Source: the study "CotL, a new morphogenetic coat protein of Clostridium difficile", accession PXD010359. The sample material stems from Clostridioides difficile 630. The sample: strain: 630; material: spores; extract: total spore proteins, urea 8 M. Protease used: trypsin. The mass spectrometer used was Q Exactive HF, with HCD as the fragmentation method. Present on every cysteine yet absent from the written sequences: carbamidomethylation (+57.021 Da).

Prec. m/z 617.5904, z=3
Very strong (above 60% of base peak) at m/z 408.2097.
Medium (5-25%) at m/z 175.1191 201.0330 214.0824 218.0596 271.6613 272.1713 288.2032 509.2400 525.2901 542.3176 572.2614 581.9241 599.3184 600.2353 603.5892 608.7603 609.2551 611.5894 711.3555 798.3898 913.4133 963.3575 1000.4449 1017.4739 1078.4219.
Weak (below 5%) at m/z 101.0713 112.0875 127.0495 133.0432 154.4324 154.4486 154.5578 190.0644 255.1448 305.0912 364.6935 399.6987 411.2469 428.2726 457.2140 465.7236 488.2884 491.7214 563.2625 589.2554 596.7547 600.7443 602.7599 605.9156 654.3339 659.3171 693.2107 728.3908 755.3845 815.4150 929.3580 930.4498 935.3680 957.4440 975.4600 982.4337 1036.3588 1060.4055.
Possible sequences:
1. [Acetyl]-RGSNCGCSDSGENRPR: 0.85
Modified residues: acetylation on the N-terminus | Molecular formula: C67H111N29O29S2 | Monoisotopic mass: 1849.7544 Da | Explained intensity: 70% | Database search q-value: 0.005 | Protein match: Uncharacterized protein (CD630_15810, Q186D6) | Position in protein: 41-56 | Organism: Clostridioides difficile | Residues the ladder does not order: R1-N4, C5-G6, G11-E12
Annotation: 112.0875: immonium R-NH3, 133.0432: immonium C(cam), 175.1191: y1, 190.0644: internal-CG-CO, 218.0596: internal-CG, 255.1448: y2-NH3, 271.6613: y4++, 272.1713: y2, 305.0912: internal-GCS, 364.6935: y6++, 399.6987: y7-NH3++, 408.2097: y7++, 411.2469: y3-NH3, 428.2726: y3, 457.2140: b4, 465.7236: y8++, 509.2400: y9++, 525.2901: y4-NH3, 542.3176: y4, 589.2554: y10++, 608.7603: y11-H2O++, 609.2551: y11-NH3++, 611.5894: p-H2O+++, 654.3339: y5-NH3, 711.3555: y6-NH3, 798.3898: y7-NH3, 815.4150: y7, 913.4133: y8-NH3, 930.4498: y8, 1000.4449: y9-NH3, 1017.4739: y9, 1036.3588: b9